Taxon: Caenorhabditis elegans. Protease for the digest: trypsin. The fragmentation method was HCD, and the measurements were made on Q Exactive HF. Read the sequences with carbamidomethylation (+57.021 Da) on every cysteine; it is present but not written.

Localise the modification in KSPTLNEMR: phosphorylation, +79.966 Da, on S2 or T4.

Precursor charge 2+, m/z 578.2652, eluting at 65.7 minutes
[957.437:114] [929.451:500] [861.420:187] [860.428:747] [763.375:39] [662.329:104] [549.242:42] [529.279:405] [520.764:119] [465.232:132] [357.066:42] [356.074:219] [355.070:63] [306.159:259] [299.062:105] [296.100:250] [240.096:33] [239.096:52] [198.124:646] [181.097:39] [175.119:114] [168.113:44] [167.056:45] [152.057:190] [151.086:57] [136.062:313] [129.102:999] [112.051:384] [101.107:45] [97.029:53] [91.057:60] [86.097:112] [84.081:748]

KS(ph)PTLNEMR, modified at S2. Ion evidence (b2 at 296.100, y6 at 763.375 and y7 at 860.428) fits S2, not T4.

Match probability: 99%
Explained peaks:
84.081 → immonium K-NH3
86.097 → immonium L/I
101.107 → a1
175.119 → y1
198.124 → b2-H3PO4
296.100 → b2
306.159 → y2
465.232 → y8-H3PO4++
529.279 → precursor-H3PO4++
549.242 → y4
662.329 → y5
763.375 → y6
860.428 → y7
929.451 → y8-H3PO4